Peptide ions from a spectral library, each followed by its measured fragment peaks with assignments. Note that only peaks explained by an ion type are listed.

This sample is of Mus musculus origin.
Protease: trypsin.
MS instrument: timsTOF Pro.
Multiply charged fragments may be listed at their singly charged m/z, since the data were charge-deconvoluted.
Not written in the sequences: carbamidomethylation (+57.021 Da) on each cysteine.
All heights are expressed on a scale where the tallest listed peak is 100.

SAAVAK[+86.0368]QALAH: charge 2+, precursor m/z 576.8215
mz: 230.1119, int: 4 b3
mz: 301.1862, int: 6 a4
mz: 311.1719, int: 1 b4-H2O
mz: 329.1812, int: 13 b4
mz: 340.1961, int: 8 y3
mz: 372.2221, int: 2 a5
mz: 382.2090, int: 1 b5-H2O
mz: 400.2188, int: 6 b5
mz: 411.2341, int: 8 y4
mz: 456.2816, int: 2 int. AVAK[+86.0368]
mz: 485.2690, int: 1 int. AK[+86.0368]QA
mz: 522.2708, int: 4 y5-NH3
mz: 527.3218, int: 1 int. K[+86.0368]QAL
mz: 539.2930, int: 22 y5
mz: 586.3558, int: 1 a6
mz: 596.3419, int: 3 b6-H2O
mz: 614.3516, int: 11 b6
mz: 742.4078, int: 5 b7
mz: 753.4242, int: 40 y6
mz: 795.4343, int: 2 b8-H2O
mz: 813.4445, int: 9 b8
mz: 824.4607, int: 100 y7
mz: 906.4977, int: 2 y8-NH3
mz: 908.5195, int: 1 b9-H2O
mz: 923.5295, int: 50 y8
mz: 994.5684, int: 32 y9
mz: 1065.6021, int: 3 y10
mz: 1152.6332, int: 100 parent
Estimated confidence: good

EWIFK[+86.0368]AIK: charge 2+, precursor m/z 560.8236
mz: 260.1951, int: 1 y2
mz: 288.1306, int: 3 a2
mz: 300.1697, int: 2 int. WI
mz: 331.2301, int: 4 y3
mz: 411.2033, int: 11 b3-H2O
mz: 429.2076, int: 9 b3
mz: 487.7849, int: 3 y7-NH3++
mz: 496.3081, int: 5 y7++
mz: 545.3636, int: 23 y4
mz: 546.3303, int: 11 int. IFK[+86.0368]A
mz: 551.8170, int: 3 parent-H2O++
mz: 558.2791, int: 3 b4-H2O
mz: 576.2860, int: 2 b4
mz: 692.4342, int: 100 y5
mz: 805.5181, int: 79 y6
mz: 974.5314, int: 5 b7
mz: 1120.6406, int: 12 parent
Estimated confidence: good

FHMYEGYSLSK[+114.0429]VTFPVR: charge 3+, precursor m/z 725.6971
mz: 285.1386, int: 4 b2
mz: 371.2387, int: 5 y3
mz: 429.2447, int: 1 int. SK[+114.0429]V
mz: 518.3124, int: 2 y4
mz: 619.3564, int: 9 y5
mz: 718.4244, int: 8 y6
mz: 928.3720, int: 3 b7
mz: 1015.3971, int: 2 b8
mz: 1047.5981, int: 4 y8
mz: 1128.4792, int: 1 b9
mz: 1215.5214, int: 1 b10
mz: 1247.7146, int: 1 y10
mz: 1556.7213, int: 3 b12
mz: 1804.8406, int: 3 b14
mz: 1890.9500, int: 6 y15
mz: 2028.0033, int: 2 y16
mz: 2175.0762, int: 100 parent
Estimated confidence: good